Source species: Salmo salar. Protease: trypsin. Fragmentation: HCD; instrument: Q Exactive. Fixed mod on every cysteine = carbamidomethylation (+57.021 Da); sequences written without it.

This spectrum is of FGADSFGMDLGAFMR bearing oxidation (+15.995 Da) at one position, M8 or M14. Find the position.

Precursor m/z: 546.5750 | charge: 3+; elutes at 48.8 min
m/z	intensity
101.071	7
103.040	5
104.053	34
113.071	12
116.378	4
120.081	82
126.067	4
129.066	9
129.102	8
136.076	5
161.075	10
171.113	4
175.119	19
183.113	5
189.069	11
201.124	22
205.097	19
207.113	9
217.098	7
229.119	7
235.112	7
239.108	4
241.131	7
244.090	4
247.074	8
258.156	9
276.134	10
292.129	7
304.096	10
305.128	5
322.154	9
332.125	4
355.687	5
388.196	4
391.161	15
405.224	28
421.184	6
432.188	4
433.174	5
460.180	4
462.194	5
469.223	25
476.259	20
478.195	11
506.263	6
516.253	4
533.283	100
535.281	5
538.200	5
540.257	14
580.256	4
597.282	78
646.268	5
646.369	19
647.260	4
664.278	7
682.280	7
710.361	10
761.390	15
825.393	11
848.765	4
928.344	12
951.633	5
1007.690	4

The signal assigned to y3 at 469.223, y4 at 540.257 and y5 at 597.282 is compatible with M14 and not with M8. The modified residue is M14: FGADSFGMDLGAFM[+15.9949]R.

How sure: 99%
Matched peaks: 175.119 is y1, 322.154 is y2, 469.223 is y3, 235.112 is y3 2+, 540.257 is y4, 597.282 is y5, 710.361 is y6, 355.687 is y6 2+, 825.393 is y7, 205.097 is b2, 276.134 is b3, 391.161 is b4, 478.195 is b5, 682.280 is b7, 928.344 is b9, 258.156 is y2-CH4SO, 305.128 is y2-NH3, 405.224 is y3-CH4SO, 476.259 is y4-CH4SO, 533.283 is y5-CH4SO, 580.256 is y5-NH3, 646.369 is y6-CH4SO, 761.390 is y7-CH4SO, 460.180 is b5-H2O, 664.278 is b7-H2O, 101.071 is internal-GA-CO, 129.066 is internal-GA, 161.075 is internal-GM-CO, 171.113 is internal-LG, 189.069 is internal-GM, 201.124 is internal-DL-CO, 229.119 is internal-DL, 244.090 is internal-GAD, 247.074 is internal-MD, 292.129 is internal-SFG, 304.096 is internal-GMD, 104.053 is imm(M), 120.081 is imm(F)